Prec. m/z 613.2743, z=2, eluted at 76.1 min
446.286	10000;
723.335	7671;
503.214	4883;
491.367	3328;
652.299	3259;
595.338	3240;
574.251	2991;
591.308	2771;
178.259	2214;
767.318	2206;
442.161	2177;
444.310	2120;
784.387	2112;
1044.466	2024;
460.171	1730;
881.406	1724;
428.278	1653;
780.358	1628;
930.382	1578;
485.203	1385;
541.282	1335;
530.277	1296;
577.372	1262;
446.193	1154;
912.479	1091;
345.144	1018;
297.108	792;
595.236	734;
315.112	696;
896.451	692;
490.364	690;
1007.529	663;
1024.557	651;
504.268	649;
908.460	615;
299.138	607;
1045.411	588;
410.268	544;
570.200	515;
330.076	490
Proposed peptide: YYDPLAGTYY
Est. probability: 99%
Monoisotopic mass: 1224.5339 Da
Matched intensity: 43%
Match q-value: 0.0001
Source protein: RNA-binding protein 6 (RBM6, P78332)
Location: 799-808
Protein's organism: Homo sapiens
Observed mass: 1224.534 Da
Residues the ladder does not order: Y1-D3, P4-L5
Explained peaks: 299.14 (a2), 345.14 (y2), 442.16 (b3), 446.19 (y3), 485.20 (y4-H2O), 503.21 (y4), 574.25 (y5), 652.30 (b5), 723.34 (b6), 780.36 (b7), 784.39 (y7), 881.41 (b8), 1044.47 (b9)

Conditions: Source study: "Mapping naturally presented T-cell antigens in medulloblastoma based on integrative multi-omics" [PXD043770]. The sample originates from Homo sapiens. Sample conditions: material: brain tumor tissue; clinical group: medulloblastoma; extract: HLA class I immunoprecipitation (W6/32). These are peptides measured without any protease digest. The mass spectrometer used was Orbitrap Fusion Lumos, with CID as the fragmentation method.